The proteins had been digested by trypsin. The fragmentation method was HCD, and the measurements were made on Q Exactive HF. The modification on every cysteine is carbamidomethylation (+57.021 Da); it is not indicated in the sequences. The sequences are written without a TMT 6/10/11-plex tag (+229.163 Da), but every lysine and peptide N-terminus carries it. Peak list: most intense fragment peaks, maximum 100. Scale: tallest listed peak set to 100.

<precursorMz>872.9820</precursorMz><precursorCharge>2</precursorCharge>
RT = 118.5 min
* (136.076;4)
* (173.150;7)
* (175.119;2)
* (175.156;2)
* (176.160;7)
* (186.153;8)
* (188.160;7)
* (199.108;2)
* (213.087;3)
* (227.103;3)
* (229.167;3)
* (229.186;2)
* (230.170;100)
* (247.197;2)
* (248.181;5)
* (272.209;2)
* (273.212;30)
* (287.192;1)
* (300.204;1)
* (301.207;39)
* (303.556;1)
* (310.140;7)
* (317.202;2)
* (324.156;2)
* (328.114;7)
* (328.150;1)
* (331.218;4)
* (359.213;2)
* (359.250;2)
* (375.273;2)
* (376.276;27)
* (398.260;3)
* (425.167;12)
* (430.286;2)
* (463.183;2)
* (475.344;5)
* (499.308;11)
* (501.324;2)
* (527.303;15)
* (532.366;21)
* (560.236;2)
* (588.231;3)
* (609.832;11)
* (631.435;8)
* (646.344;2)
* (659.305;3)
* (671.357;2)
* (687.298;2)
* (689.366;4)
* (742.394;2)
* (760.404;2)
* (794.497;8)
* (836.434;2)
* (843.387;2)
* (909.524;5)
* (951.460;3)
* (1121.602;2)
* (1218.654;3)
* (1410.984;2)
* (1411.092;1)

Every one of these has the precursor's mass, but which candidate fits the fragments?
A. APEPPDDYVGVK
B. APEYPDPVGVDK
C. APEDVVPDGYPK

Answer: A
b and y ions with a match: 14 for A, 6 for B and 6 for C.

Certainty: secure, 99%
Fragment ions:
y1: 376.276
y2: 475.344
y3: 532.366
y4: 631.435
y5: 794.497
y6: 909.524
y8: 1121.602
y9: 1218.654
y9^2: 609.832
b1: 301.207
b2: 398.260
b3: 527.303
b6: 836.434
b7: 951.460
y1-17: 359.250
a1: 273.212
a3: 499.308
internal PE-28: 199.108
internal PD: 213.087
internal PE: 227.103
internal PPD: 310.140
internal PEP: 324.156
internal PDD: 328.114
internal PPDD: 425.167
internal PPDDY: 588.231
internal PPDDYV: 687.298
imm. Y: 136.076
intact tag: 230.170